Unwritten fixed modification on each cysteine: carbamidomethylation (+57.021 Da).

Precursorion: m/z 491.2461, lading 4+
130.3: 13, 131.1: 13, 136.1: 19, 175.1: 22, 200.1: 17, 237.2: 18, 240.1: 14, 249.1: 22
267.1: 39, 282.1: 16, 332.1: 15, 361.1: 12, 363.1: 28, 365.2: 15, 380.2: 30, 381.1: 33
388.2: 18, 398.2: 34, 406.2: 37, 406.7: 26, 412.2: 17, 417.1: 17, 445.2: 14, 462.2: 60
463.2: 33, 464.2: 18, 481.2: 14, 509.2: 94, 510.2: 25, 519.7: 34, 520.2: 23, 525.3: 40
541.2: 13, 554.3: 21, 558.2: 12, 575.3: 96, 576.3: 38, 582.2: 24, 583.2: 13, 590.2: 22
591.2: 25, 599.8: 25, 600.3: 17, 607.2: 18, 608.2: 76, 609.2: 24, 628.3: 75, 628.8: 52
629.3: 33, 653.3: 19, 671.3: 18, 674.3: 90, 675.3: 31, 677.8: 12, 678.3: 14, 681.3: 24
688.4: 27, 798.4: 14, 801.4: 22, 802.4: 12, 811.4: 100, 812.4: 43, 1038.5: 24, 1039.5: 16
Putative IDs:
1) EHNQVVGCGGLHVIGTER (confidence 0.99)
Calculated monoisotopic mass: 1960.9537 Da
Mass error: +0.8 ppm
Matched intensity: 58%
Bonds covered: 12 of 17
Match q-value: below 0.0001
Neutral mass: 1960.955 Da
Order taken from the database: E1-H2, G9-L11, G15-E17
Fragment assignments:
- y(1), 175.1
- b(2)-H2O, 249.1
- b(2), 267.1
- b(3)-H2O, 363.1
- b(3), 381.1
- y(3)-NH3, 388.2
- y(7)^2, 406.2
- y(4)-NH3, 445.2
- y(4), 462.2
- a(4), 481.2
- b(4), 509.2
- b(4)+i, 510.2
- y(10)^2 or b(10)^2, 519.7
- y(5)-NH3, 558.2
- y(5), 575.3
- b(5)-H2O, 590.2
- y(11)^2, 599.8
- b(5), 608.2
- b(5)+i, 609.2
- y(12)^2, 628.3
- y(6), 674.3
- y(6)+i, 675.3
- y(13)^2, 678.3
- y(7), 811.4
- y(7)+i, 812.4
- y(10), 1038.5
- y(10)+i, 1039.5

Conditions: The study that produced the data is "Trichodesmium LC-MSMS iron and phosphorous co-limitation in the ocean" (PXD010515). Taxon: Trichodesmium erythraeum IMS101. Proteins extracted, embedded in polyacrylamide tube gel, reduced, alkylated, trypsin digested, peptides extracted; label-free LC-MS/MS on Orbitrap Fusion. Sample conditions: strain: IMS101. Peptides were produced with trypsin as the protease. Data acquired on Orbitrap Fusion. Fragment m/z values are accurate only to about 0.5.